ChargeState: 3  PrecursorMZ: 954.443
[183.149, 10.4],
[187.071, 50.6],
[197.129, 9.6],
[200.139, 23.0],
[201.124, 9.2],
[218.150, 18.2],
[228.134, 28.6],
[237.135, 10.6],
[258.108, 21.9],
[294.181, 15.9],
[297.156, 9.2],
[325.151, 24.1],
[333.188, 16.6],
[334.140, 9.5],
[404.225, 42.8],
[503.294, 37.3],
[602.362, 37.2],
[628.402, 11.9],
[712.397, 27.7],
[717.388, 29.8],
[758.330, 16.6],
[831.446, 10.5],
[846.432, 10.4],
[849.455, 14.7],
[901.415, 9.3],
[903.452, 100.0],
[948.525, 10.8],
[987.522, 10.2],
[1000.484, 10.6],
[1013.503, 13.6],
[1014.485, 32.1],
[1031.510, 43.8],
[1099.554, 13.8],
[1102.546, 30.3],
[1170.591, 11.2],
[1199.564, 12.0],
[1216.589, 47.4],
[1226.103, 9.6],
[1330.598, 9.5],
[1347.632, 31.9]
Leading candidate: DAATGDNIFYGEFLMNAQGEDVVAGTR
Conf.: firm, 99%
Formula: C123H185N33O44S; Intensity explained: 72%; Bonds covered: 14 of 26; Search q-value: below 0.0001; From protein: Pyruvate, phosphate dikinase (ppd, Q8KBV0); Protein positions: 282-308; Taxon: Chlorobaculum tepidum; Neutral mass: 2860.307 Da; Order taken from the database: D1-A2, T4-I8, F9-L14, G25-R27
Identified fragments:
y3+	333.19
y4+	404.23
y5+	503.29
y6+	602.36
y7+	717.39
y8+	846.43
y9+	903.45
y10+	1031.51
y11+	1102.55
y12+	1216.59
y13+	1347.63
b2+	187.07
b3+	258.11
b8+	758.33
y10-H2O+	1013.50
y10-NH3+	1014.49
y12-NH3+	1199.56
y13-NH3+	1330.60
int. NI-CO	200.14
int. NI	228.13
int. GEF	334.14

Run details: In terms of species, the sample is from Chlorobaculum tepidum TLS. Experimental condition: material: whole cell lysate; time: 20 hours post incubation. The digesting enzyme was trypsin. The technique used to fragment the peptides was HCD.